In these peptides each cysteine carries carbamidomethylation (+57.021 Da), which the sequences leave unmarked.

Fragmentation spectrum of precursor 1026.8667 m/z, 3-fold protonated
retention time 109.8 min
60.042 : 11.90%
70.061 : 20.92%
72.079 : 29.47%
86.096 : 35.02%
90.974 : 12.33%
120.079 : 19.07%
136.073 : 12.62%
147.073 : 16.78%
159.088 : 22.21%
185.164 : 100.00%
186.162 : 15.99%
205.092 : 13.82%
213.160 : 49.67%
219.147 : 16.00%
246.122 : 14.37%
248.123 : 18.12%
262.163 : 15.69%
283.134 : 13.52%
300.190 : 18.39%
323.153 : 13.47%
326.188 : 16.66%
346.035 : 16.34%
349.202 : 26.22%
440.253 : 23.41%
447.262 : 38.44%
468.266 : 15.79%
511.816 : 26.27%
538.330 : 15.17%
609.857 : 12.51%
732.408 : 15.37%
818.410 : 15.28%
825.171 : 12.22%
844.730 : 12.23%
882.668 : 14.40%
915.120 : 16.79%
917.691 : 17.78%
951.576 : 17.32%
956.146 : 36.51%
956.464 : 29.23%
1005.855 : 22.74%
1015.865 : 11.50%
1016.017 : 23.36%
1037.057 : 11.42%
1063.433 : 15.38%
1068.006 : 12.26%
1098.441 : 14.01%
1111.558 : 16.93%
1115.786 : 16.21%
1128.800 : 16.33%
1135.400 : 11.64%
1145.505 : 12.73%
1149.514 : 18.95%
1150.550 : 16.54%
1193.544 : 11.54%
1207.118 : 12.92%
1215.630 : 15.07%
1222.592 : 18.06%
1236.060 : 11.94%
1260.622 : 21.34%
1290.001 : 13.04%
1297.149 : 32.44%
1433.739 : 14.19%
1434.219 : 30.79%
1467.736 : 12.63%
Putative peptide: LVSWYDNEWGYSSRVVDLIVHIAKTQ, fairly confident, 90%
Intensity explained: 40%; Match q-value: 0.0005; Precursor neutral mass: 3077.578 Da; Residues whose order the peaks leave open: L1-V2, D6-W9, G10-D17, L18-V20, H21-I22, A23-K24, T25-Q26
Explained peaks:
60.042 : 11.90% (?)
70.061 : 20.92% (?)
72.079 : 29.47% (imm V)
86.096 : 35.02% (imm L/I)
90.974 : 12.33% (?)
120.079 : 19.07% (?)
136.073 : 12.62% (imm Y)
147.073 : 16.78% (?)
159.088 : 22.21% (?)
185.164 : 100.00% (a_2)
186.162 : 15.99% (?)
205.092 : 13.82% (?)
213.160 : 49.67% (b_2)
219.147 : 16.00% (?)
246.122 : 14.37% (?)
248.123 : 18.12% (y_2)
262.163 : 15.69% (?)
283.134 : 13.52% (?)
300.190 : 18.39% (b_3)
323.153 : 13.47% (?)
326.188 : 16.66% (?)
346.035 : 16.34% (?)
349.202 : 26.22% (y_6²⁺)
440.253 : 23.41% (?)
447.262 : 38.44% (y_4)
468.266 : 15.79% (b_4-H2O)
511.816 : 26.27% (y_9²⁺)
538.330 : 15.17% (?)
609.857 : 12.51% (y_11-H2O²⁺)
732.408 : 15.37% (?)
818.410 : 15.28% (?)
825.171 : 12.22% (?)
844.730 : 12.23% (?)
882.668 : 14.40% (?)
915.120 : 16.79% (?)
917.691 : 17.78% (?)
951.576 : 17.32% (?)
956.146 : 36.51% (y_24³⁺)
956.464 : 29.23% (?)
1005.855 : 22.74% (?)
1015.865 : 11.50% (?)
1016.017 : 23.36% (?)
1037.057 : 11.42% (?)
1063.433 : 15.38% (?)
1068.006 : 12.26% (?)
1098.441 : 14.01% (?)
1111.558 : 16.93% (?)
1115.786 : 16.21% (?)
1128.800 : 16.33% (?)
1135.400 : 11.64% (?)
1145.505 : 12.73% (?)
1149.514 : 18.95% (?)
1150.550 : 16.54% (?)
1193.544 : 11.54% (b_9)
1207.118 : 12.92% (y_21-NH3²⁺)
1215.630 : 15.07% (y_21²⁺)
1222.592 : 18.06% (?)
1236.060 : 11.94% (?)
1260.622 : 21.34% (?)
1290.001 : 13.04% (?)
1297.149 : 32.44% (y_22²⁺)
1433.739 : 14.19% (y_24²⁺)
1434.219 : 30.79% (?)
1467.736 : 12.63% (?)

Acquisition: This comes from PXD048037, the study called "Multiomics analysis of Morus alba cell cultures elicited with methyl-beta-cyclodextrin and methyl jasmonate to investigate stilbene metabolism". Material from Morus alba was analysed. Conditions of this sample: material: suspension culture cells; extract: total protein, phenol extraction, tryptic digest; treatment: control (unelicited); time: 72 h. Digest: trypsin. Instrument used: 6550 iFunnel Q-TOF LC/MS. Fragmentation used: CID.